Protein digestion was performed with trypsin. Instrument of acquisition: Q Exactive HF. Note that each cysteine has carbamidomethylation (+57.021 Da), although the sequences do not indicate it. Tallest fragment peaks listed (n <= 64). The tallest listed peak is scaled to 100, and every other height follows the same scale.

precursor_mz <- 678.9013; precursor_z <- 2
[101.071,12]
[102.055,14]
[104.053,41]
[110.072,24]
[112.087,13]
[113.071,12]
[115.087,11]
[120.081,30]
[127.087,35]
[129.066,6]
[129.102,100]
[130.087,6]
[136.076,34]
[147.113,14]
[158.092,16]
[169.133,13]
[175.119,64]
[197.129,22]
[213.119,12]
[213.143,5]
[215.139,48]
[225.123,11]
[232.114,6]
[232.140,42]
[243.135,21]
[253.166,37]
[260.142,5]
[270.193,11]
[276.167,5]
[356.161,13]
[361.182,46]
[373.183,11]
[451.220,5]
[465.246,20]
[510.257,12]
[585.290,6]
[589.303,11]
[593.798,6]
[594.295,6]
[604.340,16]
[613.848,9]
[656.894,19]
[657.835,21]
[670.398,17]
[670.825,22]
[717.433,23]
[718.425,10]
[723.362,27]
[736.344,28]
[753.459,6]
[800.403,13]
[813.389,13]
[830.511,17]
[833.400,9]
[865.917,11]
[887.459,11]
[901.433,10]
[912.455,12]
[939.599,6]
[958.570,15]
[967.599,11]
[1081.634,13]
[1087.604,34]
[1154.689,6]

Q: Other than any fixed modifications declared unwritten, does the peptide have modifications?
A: The answer is no.

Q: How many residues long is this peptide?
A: The peptide has 11 residues.

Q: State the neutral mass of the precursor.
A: Multiplying (m/z − 1.00728) by 2 gives a neutral mass of 1355.788 Da.

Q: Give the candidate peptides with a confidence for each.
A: IREQIITLNTR
Posterior probability: 99%

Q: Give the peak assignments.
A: 101.071: immonium Q, 102.055: immonium E, 112.087: immonium R-17, 158.092: y1-17, 175.119: y1, 253.166: b2-17, 270.193: b2, 276.167: y2, 373.183: y3-17, 604.340: y5, 613.848: y10-17^2, 670.398: precursor-17^2, 717.433: y6, 753.459: b6, 830.511: y7, 939.599: a8, 958.570: y8, 967.599: b8, 1081.634: b9, 1087.604: y9

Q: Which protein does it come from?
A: SH3 domain-containing protein (DPMN_194384, A0A9D3XYY4), residues 759 to 769 (shared; other genes: 1).

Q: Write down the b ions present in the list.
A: b2, b6, b8 and b9.